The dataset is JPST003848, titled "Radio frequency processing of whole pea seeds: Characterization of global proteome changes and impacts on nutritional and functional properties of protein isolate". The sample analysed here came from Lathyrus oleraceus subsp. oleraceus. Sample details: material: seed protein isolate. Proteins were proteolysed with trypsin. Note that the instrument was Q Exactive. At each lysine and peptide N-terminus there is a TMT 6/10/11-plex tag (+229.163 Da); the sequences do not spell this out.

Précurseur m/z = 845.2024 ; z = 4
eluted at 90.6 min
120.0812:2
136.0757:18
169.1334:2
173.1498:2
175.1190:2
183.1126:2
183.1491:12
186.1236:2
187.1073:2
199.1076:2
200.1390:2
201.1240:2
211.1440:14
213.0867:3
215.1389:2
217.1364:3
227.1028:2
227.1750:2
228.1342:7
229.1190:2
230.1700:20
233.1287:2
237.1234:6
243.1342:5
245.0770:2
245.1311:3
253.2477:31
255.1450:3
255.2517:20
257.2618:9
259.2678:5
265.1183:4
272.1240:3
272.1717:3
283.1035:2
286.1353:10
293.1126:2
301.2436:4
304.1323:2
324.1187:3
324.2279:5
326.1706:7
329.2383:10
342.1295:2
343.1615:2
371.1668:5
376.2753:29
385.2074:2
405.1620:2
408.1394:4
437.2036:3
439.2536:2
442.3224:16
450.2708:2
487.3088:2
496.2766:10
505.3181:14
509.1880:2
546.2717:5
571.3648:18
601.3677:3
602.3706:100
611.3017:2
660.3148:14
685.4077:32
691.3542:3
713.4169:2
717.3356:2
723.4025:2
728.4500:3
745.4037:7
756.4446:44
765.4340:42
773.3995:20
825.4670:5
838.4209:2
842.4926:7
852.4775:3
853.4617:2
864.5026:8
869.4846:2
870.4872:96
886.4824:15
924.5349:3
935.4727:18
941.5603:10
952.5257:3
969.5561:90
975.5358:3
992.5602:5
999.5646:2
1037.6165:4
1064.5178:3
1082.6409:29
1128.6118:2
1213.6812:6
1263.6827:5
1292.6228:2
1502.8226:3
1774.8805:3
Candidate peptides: unidentified